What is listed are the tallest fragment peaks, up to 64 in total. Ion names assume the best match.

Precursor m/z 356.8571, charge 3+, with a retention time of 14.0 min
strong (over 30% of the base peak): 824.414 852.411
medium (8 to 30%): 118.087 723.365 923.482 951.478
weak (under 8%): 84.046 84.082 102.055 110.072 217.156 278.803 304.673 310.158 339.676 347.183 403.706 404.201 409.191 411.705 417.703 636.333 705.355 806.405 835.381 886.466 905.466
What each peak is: y1 = 118.087 | y2 = 217.156 | b5 = 636.333 | b6 = 723.365 | b7 = 852.411 | b8 = 951.478 | b5-NH3²⁺ = 310.158 | b6-H2O = 705.355 | b7-NH3 = 835.381 | b7-H2O²⁺ = 417.703 | a7 = 824.414 | a8 = 923.482 | imm E-H2O = 84.046 | imm E = 102.055 | imm H = 110.072
Top hit: RERGHSEVV
Reliability: 98%
Other candidates: none in contention
Mods: none
Chemical formula: C43H73N17O15
Calculated monoisotopic mass: 1067.5472 Da
Precursor error: +2.1 ppm
Intensity explained: 91%
Backbone bonds with an ion: 4 of 8
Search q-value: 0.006
Protein's organism: Homo sapiens
Residues the ladder does not order: R1-H5

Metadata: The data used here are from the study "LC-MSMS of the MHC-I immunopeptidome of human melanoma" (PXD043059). Organism: Homo sapiens. Sample preparation did not include digestion with a protease. The instrument in this experiment was orbitrap.